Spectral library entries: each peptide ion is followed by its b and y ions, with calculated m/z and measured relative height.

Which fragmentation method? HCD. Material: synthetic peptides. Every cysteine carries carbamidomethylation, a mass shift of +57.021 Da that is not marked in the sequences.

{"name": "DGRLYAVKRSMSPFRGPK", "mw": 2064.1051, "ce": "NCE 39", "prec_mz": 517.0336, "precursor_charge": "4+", "peakList": [[147.113, 100, "y1"], [153.101, 3, "y4^3"], [244.166, 16, "y2"], [301.187, 11, "y3"], [303.156, 5, "b5^2"], [329.157, 22, "b3"], [351.208, 21, "y6^2"], [442.241, 33, "b4"], [452.256, 6, "b8^2"], [457.288, 12, "y4"], [530.307, 22, "b9^2"], [581.811, 17, "y10^2"], [588.982, 21, "b15^3"], [604.357, 26, "y5"], [605.304, 27, "b5"], [607.990, 40, "b16^3"], [639.343, 11, "b11^2"], [640.340, 7, "b17^3"], [645.859, 30, "y11^2"], [676.341, 38, "b6"], [682.859, 10, "b12^2"], [695.393, 23, "y12^2"], [701.409, 35, "y6"], [730.911, 24, "y13^2"], [775.410, 9, "b7"], [788.441, 10, "y7"], [804.919, 9, "b14^2"]]}

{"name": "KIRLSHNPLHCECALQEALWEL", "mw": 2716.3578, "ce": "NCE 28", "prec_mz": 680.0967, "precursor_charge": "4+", "peakList": [[132.102, 24, "y1"], [242.186, 2, "b2"], [261.145, 11, "y2"], [447.224, 9, "y3"], [495.930, 3, "b12^3"], [549.273, 8, "b13^3"], [572.952, 13, "b14^3"], [610.647, 17, "b15^3"], [653.333, 46, "b16^3"], [696.347, 100, "b17^3"], [720.026, 75, "b18^3"], [757.721, 21, "b19^3"], [819.747, 18, "b20^3"], [858.925, 19, "b14^2"], [862.762, 11, "b21^3"], [915.467, 45, "b15^2"], [979.496, 14, "b16^2"], [1044.017, 8, "b17^2"], [1079.536, 39, "b18^2"], [1136.078, 22, "b19^2"]]}

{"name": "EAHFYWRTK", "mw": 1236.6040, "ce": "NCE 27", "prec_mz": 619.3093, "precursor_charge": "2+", "peakList": [[338.146, 38, "b3"], [404.262, 10, "y3"], [485.214, 14, "b4"], [519.269, 100, "y7^2"], [546.257, 19, "b8^2"], [554.788, 24, "y8^2"], [590.341, 19, "y4"], [648.278, 5, "b5"], [753.404, 48, "y5"], [900.473, 57, "y6"]]}

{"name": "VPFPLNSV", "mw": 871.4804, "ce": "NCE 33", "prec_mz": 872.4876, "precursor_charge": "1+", "peakList": [[197.128, 24, "b2"], [205.118, 4, "y2"], [319.161, 18, "y3"], [344.197, 13, "b3"], [432.245, 4, "y4"], [441.250, 12, "b4"], [529.298, 100, "y5"], [554.334, 7, "b5"], [668.377, 5, "b6"], [676.366, 15, "y6"], [755.409, 4, "b7"], [773.419, 16, "y7"]]}

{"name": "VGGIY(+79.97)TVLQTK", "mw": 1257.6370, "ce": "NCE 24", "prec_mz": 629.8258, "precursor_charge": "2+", "peakList": [[147.113, 6, "y1"], [157.097, 7, "b2"], [214.119, 12, "b3"], [248.160, 23, "y2"], [327.203, 17, "b4"], [376.219, 23, "y3"], [489.303, 20, "y4"], [523.270, 32, "y8^2"], [551.781, 100, "y9^2"], [570.232, 10, "b5"], [580.292, 84, "y10^2"], [588.372, 10, "y5"], [671.280, 5, "b6"], [689.419, 22, "y6"], [770.348, 7, "b7"], [883.432, 8, "b8"], [932.449, 76, "y7"], [1011.491, 6, "b9"], [1045.533, 4, "y8"], [1102.554, 8, "y9"], [1112.539, 2, "b10"], [1159.576, 17, "y10"]]}

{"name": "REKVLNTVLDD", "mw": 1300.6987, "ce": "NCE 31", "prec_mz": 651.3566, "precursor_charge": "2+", "peakList": [[134.045, 3, "y1"], [249.072, 38, "y2"], [286.151, 5, "b2"], [362.156, 35, "y3"], [370.724, 5, "b6^2"], [414.246, 11, "b3"], [421.248, 27, "b7^2"], [461.224, 5, "y4"], [470.782, 57, "b8^2"], [513.314, 62, "b4"], [527.324, 30, "b9^2"], [584.838, 100, "b10^2"], [626.398, 32, "b5"], [740.441, 24, "b6"], [841.489, 22, "b7"], [940.557, 57, "b8"], [1053.641, 11, "b9"]]}

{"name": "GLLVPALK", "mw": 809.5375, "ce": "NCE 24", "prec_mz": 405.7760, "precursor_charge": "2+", "peakList": [[147.113, 2, "y1"], [171.113, 28, "b2"], [214.647, 3, "y4^2"], [260.197, 6, "y2"], [284.197, 23, "b3"], [320.723, 2, "y6^2"], [331.234, 2, "y3"], [383.265, 2, "b4"], [428.287, 100, "y4"], [527.355, 47, "y5"], [640.439, 95, "y6"]]}

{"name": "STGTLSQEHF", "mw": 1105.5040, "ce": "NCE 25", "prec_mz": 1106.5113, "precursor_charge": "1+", "peakList": [[303.145, 59, "y2"], [432.188, 30, "y3"], [460.240, 3, "b5"], [547.272, 4, "b6"], [560.246, 21, "y4"], [647.278, 59, "y5"], [675.331, 9, "b7"], [760.362, 16, "y6"], [804.373, 37, "b8"], [861.410, 7, "y7"], [918.432, 33, "y8"], [941.432, 100, "b9"], [1019.479, 4, "y9"]]}